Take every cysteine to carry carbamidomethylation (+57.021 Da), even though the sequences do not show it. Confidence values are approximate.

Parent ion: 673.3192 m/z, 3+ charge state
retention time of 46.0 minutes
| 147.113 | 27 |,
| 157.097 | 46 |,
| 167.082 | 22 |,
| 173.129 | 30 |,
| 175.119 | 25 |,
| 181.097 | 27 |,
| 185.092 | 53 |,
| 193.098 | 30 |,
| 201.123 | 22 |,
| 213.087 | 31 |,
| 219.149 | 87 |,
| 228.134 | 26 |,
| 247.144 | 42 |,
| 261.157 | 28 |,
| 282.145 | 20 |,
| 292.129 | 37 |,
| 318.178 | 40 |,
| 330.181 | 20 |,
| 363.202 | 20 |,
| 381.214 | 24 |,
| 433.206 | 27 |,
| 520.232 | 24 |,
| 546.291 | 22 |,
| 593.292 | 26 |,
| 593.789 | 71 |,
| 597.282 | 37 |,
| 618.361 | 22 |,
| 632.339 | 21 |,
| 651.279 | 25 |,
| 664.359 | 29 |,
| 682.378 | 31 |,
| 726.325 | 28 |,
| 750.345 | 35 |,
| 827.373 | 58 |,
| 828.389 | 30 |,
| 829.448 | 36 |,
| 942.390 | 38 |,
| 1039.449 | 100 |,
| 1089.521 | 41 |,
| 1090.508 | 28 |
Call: YQLNLPSYPDTECVYR (confidence 99%)
Modifications: only the fixed ones
Molecular formula: C90H132N22O29S
Monoisotopic mass: 2016.9251 Da
Precursor mass error: +5.3 ppm
Intensity explained: 29%
Bonds covered: 9 of 15
Residues the ladder does not order: Y1-Q2, L3-N4, P6-Y8, C13-Y15
Peak identities:
175.119,y1
292.129,b2
520.232,y8^2
597.282,y4
632.339,b5
726.325,y5
750.345,y12^2
827.373,y6
942.390,y7
1039.449,y8

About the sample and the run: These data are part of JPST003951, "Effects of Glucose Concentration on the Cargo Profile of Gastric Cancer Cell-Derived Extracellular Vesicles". The biological source of the sample is Mus musculus. Experimental condition: strain: GAN-KP gastric cancer cells; material: extracellular vesicles from conditioned medium. The peptides result from digestion with trypsin. The peptides were measured on Q Exactive.